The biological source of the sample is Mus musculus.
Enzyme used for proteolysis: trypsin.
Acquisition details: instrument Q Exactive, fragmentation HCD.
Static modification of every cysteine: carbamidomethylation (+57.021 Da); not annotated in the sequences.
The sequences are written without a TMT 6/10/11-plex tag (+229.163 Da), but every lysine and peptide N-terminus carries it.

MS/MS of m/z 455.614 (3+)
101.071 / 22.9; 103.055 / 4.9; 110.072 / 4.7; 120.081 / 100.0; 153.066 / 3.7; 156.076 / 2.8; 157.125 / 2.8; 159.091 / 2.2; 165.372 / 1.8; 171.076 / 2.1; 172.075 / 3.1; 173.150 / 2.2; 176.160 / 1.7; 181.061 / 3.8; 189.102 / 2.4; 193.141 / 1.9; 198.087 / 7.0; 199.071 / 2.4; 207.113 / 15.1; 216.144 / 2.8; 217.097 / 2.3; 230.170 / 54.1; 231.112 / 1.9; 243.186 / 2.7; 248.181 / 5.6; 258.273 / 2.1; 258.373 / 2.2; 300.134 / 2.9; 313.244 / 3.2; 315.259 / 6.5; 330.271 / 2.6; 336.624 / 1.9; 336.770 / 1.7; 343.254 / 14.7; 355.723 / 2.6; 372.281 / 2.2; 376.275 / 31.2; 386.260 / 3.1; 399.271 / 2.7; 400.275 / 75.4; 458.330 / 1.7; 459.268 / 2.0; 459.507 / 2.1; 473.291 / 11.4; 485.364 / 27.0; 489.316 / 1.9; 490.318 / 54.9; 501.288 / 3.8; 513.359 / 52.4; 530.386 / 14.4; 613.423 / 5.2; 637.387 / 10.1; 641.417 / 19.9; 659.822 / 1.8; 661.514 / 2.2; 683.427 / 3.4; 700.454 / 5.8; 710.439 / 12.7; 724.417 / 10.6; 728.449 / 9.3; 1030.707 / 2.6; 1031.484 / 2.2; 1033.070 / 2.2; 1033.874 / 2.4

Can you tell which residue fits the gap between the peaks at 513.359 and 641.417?
The two peaks differ by 128.058; this matches glutamine (Q), residue mass 128.059.

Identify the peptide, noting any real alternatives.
{"LGIQSFNK": "almost certain, 99%"}

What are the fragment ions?
376.28 = y1, 490.32 = y2, 637.39 = y3, 724.42 = y4, 343.25 = b1, 400.28 = b2, 513.36 = b3, 641.42 = b4, 728.45 = b5, 473.29 = y2-NH3, 710.44 = b5-H2O, 315.26 = a1, 372.28 = a2, 485.36 = a3, 613.42 = a4, 700.45 = a5, 101.07 = imm Q, 120.08 = imm F, 230.17 = tag ion

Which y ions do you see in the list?
y1, y2, y3 and y4.

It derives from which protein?
Hematopoietic progenitor cell antigen CD34 (Cd34, Q64314), residues 267 to 274.

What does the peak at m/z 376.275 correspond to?
Assignment for m/z 376.275: y1, i.e. the last residue (K), charge 1+.

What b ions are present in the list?
b1, b2, b3, b4 and b5.